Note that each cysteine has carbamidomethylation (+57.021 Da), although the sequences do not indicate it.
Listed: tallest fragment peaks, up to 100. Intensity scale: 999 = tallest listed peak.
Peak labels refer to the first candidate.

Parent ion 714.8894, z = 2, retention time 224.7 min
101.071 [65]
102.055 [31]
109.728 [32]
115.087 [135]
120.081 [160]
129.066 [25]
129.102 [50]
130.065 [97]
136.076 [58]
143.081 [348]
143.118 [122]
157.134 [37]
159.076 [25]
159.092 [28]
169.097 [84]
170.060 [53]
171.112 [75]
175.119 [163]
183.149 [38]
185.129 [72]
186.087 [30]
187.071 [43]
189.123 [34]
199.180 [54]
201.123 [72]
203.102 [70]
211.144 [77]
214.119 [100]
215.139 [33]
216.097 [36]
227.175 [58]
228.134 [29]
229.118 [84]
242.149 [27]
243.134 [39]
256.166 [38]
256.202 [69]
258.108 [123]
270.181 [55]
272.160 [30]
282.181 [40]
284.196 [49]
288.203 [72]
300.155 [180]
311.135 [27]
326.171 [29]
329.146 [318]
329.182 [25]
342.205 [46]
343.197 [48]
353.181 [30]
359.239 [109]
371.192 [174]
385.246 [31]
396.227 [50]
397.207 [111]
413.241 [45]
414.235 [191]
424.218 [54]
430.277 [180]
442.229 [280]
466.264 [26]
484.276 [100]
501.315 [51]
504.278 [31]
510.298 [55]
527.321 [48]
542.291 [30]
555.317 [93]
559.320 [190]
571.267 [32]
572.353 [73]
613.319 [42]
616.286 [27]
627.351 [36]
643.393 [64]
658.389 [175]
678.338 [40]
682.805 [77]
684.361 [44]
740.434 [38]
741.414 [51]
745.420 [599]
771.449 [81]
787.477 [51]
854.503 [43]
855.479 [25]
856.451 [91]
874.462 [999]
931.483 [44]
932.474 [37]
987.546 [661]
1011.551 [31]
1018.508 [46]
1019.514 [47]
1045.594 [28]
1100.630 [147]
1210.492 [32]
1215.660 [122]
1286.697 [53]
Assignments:
175.119 → y1 +R
288.203 → y2 +L
359.239 → y3 +A
430.277 → y4 +A
559.320 → y5 +E
658.389 → y6 +V
745.420 → y7 +S
874.462 → y8 +E
987.546 → y9 +L
1100.630 → y10 +L
1215.660 → y11 +D
1286.697 → y12 +A
143.081 → b2 +AA
214.119 → b3 +A
329.146 → b4 +D
442.229 → b5 +L
555.317 → b6 +L
684.361 → b7 +E
542.291 → y5-NH3
856.451 → y8-H2O
311.135 → b4-H2O
424.218 → b5-H2O
115.087 → a2
414.235 → a5
527.321 → a6
157.134 → int AL-CO
159.076 → int AD-CO
185.129 → int AL
187.071 → int AD
199.180 → int LL-CO
201.123 → int DL-CO
215.139 → int LE-CO
227.175 → int LL
229.118 → int DL
243.134 → int LE
256.166 → int AAL
258.108 → int AAD
300.155 → int ADL
342.205 → int DLL
371.192 → int AADL
413.241 → int ADLL
102.055 → immonium E
Hits:
  AAADLLESVEAALR (0.99)
Modified residues: none
Theoretical neutral mass: 1427.7620 Da
Share of listed intensity explained: 68%
Precursor neutral mass: 1427.764 Da
Residues the ladder does not order: none

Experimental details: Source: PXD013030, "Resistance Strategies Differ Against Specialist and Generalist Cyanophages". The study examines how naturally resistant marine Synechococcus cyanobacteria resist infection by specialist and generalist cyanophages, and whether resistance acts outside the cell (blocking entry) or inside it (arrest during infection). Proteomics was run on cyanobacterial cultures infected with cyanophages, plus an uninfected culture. Sample details: organism: Synechococcus; treatment: cyanophage infection. Digestion was done with trypsin. Instrument: Q Exactive, HCD.